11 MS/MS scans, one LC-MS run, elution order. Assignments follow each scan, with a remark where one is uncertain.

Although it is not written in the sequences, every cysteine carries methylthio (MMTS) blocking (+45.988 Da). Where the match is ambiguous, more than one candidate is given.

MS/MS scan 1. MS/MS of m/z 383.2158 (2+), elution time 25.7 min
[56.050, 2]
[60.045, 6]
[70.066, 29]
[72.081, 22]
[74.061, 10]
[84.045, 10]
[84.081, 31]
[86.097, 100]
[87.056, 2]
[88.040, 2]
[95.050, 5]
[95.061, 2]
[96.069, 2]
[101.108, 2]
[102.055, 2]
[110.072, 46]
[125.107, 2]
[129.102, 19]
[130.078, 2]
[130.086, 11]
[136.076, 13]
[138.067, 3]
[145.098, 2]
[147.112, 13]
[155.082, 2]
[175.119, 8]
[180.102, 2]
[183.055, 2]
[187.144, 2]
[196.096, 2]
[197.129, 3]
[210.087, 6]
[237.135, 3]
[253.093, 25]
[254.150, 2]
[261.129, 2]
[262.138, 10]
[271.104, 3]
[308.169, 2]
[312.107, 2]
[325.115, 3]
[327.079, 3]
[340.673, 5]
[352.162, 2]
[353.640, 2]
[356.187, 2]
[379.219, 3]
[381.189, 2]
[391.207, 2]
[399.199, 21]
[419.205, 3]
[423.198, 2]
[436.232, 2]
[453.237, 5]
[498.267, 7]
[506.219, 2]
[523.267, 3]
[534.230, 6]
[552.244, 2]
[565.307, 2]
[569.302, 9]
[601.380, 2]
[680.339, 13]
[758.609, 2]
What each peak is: no ion series assigned
Sequence: unassigned

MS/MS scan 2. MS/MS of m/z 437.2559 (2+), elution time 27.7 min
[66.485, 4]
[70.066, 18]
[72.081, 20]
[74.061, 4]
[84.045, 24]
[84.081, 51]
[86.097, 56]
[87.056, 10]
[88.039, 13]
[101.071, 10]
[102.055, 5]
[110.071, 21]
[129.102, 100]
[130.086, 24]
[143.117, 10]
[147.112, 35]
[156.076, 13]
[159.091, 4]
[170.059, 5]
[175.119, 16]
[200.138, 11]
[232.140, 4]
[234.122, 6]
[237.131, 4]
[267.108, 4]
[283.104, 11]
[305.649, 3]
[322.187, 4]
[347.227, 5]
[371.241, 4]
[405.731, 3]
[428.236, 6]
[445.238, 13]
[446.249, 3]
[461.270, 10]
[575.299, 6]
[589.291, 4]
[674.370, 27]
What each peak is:
- 84.081: K-NH3 immonium
- 110.071: H immonium
- 175.119: y1
- 200.138: b2
- 322.187: y2
- 674.370: y5
Sequence: KASHKFR
Confidence: 0.30
Runners-up: none

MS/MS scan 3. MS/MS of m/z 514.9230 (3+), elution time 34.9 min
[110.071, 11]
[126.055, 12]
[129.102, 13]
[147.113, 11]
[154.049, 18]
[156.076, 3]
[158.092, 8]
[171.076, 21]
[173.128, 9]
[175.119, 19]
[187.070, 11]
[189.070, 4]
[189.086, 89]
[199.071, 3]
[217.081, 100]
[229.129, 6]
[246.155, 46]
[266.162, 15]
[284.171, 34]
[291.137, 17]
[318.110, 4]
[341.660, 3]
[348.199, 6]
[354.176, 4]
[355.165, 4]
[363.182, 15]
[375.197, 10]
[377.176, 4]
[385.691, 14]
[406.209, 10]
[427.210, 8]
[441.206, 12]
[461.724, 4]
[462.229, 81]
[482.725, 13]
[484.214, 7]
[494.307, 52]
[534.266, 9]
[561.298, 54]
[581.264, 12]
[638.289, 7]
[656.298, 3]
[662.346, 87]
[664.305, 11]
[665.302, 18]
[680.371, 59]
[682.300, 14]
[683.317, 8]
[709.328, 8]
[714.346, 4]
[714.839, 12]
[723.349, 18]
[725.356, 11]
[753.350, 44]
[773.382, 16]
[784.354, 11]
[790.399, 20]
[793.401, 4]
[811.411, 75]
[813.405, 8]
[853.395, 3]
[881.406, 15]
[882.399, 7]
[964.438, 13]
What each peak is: no ion series assigned
Sequence: no confident match

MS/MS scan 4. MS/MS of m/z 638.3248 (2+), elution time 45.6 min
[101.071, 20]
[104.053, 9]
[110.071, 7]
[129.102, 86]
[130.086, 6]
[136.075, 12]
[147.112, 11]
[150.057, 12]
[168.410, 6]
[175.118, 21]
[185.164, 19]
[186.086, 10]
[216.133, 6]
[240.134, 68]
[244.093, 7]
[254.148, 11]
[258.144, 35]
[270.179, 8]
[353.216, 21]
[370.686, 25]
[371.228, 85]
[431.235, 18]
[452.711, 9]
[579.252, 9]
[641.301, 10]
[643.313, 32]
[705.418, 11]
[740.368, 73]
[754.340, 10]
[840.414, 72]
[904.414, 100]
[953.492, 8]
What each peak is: no ion series assigned
Sequence: no reliable match

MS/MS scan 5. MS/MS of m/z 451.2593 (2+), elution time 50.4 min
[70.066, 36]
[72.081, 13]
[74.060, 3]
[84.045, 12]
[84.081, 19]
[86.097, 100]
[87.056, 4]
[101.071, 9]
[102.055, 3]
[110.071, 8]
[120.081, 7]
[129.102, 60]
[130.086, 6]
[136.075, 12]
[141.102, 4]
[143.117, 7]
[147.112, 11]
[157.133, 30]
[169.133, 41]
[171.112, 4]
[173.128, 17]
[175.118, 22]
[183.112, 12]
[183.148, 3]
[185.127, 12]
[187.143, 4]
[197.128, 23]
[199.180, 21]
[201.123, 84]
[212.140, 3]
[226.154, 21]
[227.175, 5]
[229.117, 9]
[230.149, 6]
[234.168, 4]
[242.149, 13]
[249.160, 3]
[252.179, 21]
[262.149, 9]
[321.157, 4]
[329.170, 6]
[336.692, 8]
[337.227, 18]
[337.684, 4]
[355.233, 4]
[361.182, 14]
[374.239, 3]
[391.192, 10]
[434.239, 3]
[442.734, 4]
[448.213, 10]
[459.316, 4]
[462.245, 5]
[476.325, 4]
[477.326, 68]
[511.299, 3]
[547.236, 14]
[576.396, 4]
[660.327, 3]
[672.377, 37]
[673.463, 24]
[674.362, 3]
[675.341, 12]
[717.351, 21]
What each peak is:
- 72.081: V immonium
- 84.045: E-H2O immonium
- 86.097: L/I immonium
- 101.071: Q immonium
- 102.055: E immonium
- 175.118: y1
- 199.180: a2
- 227.175: b2
- 262.149: y2
- 329.170: y6-H2O^2+
- 355.233: b3
- 391.192: y3
- 448.213: y4
- 675.341: y6
Sequence: LLQVGESR
Confidence: 0.85
Runners-up: none
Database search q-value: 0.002
Residues whose order the peaks leave open: none

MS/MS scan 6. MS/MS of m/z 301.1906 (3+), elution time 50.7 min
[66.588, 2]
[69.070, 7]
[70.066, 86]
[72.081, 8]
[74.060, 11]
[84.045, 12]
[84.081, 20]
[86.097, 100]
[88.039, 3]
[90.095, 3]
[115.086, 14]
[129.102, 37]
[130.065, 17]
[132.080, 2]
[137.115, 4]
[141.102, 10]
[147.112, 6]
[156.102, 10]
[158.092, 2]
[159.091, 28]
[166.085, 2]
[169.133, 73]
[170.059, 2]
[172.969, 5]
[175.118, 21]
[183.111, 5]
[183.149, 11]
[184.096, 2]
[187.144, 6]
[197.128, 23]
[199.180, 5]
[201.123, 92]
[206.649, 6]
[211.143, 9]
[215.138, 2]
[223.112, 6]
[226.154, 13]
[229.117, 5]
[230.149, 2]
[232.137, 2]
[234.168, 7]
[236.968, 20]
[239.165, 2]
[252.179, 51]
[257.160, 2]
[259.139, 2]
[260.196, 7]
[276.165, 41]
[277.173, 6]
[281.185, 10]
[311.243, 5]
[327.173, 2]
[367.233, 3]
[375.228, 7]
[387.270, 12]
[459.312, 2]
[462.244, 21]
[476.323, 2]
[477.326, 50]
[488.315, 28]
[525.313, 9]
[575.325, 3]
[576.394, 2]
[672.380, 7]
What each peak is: no ion series assigned
Sequence: none found

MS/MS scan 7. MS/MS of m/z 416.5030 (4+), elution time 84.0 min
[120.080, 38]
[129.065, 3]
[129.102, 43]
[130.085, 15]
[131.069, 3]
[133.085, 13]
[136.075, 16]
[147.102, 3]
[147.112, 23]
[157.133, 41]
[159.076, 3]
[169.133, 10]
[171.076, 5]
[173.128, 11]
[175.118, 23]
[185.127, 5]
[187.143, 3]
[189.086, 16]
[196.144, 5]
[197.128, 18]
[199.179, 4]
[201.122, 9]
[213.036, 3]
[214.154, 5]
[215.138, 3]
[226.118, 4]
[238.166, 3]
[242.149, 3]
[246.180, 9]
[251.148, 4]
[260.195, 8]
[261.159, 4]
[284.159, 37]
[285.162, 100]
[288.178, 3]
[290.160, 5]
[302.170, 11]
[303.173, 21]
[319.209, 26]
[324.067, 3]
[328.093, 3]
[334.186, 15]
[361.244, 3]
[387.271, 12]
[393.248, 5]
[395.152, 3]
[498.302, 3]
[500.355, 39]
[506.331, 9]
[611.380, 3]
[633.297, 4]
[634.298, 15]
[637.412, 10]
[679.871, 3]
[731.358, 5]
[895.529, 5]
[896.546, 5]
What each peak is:
- 129.102: y1-H2O
- 130.085: y1-NH3
- 147.112: y1
- 157.133: a2
- 185.127: b2
- 260.195: y2
- 361.244: y3
- 498.302: y4
- 611.380: y5
- 895.529: y8
Sequence: AIQIVDKGVQIHTLK
Confidence: 0.95
Runners-up: none
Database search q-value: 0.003
Residues whose order the peaks leave open: A1-I2, Q3-K7, G8-Q10

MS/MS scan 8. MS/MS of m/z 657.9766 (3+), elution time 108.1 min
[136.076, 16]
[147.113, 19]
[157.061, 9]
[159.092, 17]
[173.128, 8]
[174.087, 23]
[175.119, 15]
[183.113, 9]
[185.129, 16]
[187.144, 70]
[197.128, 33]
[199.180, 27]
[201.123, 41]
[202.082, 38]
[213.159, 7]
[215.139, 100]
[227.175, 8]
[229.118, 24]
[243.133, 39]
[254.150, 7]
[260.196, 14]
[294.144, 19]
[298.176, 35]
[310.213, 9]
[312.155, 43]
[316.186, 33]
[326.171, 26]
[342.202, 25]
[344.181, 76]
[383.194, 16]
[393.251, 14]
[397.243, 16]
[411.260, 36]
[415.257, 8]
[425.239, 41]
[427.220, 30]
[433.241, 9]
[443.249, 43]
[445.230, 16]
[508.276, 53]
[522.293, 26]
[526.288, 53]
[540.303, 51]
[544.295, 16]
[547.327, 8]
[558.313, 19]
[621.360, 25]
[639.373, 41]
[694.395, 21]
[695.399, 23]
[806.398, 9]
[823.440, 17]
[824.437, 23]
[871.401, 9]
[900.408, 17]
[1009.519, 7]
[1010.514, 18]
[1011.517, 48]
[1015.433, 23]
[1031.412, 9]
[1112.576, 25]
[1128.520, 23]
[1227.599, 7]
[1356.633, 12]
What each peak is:
- 147.113: y1
- 174.087: a2
- 202.082: b2
- 260.196: y2
- 900.408: y8
- 1015.433: y9
- 1128.520: y10
- 1356.633: y12
Sequence: NSDSLVEVIDGSHDEDLK
Confidence: 0.90
Runners-up: none
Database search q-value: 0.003
Residues whose order the peaks leave open: N1-S2, D3-V6, E7-V8, G11-D16

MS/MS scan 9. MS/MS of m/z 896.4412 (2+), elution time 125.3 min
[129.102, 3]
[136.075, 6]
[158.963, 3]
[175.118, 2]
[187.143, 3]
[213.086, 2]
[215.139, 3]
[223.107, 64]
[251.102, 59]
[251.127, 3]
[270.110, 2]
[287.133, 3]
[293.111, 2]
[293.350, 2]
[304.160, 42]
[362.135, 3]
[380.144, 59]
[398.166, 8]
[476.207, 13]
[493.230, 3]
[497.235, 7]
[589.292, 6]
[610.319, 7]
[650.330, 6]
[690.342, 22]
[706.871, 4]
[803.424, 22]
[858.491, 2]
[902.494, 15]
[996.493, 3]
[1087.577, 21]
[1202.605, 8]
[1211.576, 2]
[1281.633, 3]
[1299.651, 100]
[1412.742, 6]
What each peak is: no ion series assigned
Sequence: unidentified

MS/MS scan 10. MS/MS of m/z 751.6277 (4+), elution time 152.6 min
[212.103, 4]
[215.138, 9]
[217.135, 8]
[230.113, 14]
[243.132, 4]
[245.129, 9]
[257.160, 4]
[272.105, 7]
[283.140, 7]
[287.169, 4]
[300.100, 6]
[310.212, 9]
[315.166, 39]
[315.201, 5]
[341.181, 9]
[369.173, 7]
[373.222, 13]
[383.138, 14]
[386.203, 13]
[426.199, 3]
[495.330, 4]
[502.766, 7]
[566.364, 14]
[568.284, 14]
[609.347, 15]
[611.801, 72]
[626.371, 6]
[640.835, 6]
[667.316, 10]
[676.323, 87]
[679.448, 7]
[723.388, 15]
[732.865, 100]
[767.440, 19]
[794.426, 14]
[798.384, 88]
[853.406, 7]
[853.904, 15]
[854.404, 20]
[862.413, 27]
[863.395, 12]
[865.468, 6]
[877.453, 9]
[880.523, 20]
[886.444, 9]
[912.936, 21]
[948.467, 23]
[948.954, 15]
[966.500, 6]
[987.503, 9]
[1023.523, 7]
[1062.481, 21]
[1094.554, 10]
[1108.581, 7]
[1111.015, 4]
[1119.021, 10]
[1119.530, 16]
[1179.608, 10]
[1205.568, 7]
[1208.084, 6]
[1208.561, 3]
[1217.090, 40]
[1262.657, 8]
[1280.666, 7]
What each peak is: no ion series assigned
Sequence: none found

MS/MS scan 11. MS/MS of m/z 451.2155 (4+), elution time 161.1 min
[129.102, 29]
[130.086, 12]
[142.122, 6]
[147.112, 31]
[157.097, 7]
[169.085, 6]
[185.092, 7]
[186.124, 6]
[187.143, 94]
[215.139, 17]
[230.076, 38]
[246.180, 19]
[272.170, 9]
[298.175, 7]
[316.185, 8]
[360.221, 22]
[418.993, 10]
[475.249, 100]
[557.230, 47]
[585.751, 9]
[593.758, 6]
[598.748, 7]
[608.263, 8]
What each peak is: no ion series assigned
Sequence: no reliable match

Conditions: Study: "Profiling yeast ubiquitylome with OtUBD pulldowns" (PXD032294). Origin (species): Saccharomyces cerevisiae. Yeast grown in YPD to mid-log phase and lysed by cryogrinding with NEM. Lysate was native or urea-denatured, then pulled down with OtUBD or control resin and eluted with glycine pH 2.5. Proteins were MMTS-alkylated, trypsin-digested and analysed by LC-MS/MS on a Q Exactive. Recorded for this sample: material: whole cell lysate, affinity pulldown eluate; medium: YPD; time: mid-exponential phase. Digestion protease: trypsin. For these measurements the instrument was Q Exactive.